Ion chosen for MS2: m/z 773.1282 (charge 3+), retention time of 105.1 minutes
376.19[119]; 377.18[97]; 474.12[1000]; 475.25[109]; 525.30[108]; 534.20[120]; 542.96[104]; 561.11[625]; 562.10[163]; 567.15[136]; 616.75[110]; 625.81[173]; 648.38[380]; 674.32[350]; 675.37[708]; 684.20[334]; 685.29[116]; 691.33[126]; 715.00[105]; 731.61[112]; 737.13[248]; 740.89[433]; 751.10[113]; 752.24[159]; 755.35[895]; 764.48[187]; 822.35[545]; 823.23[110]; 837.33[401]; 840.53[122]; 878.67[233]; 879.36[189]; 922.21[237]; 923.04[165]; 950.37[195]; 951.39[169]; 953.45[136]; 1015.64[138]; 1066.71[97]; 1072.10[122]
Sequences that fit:
1. [TMT6plex]-LVANNVIITTVLYLSDALR, 0.99
Modified residues: a TMT 6/10/11-plex tag on the N-terminus | Calculated monoisotopic mass: 2316.3620 Da | Error: +0.3 ppm | Measured neutral mass: 2316.363 Da
Ion assignments:
474.12  y4
561.11  y5
674.32  y6
837.33  y7
950.37  y8
525.30  y9++
840.53  b6
953.45  b7
684.20  b11++
740.89  b12++
1015.64  b17++
1072.10  b18++
625.81  b10-H2O++
675.37  b11-H2O++
822.35  b13++ or b6-H2O
475.25  y4 isotope
562.10  y5 isotope

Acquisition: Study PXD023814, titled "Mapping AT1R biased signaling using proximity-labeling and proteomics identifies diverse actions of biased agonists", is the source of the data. The specimen is from Homo sapiens. Experimental condition: material: cells (streptavidin-enriched proximity-labeled proteins); genotype: doxycycline-inducible AT1R-APEX overexpression; extract: biotin-streptavidin enrichment; method: TMT multiplexed labeling, Orbitrap. Digested with trypsin. Fragment ions were generated by CID. Fragment masses are of low resolution, good to about 0.5 m/z.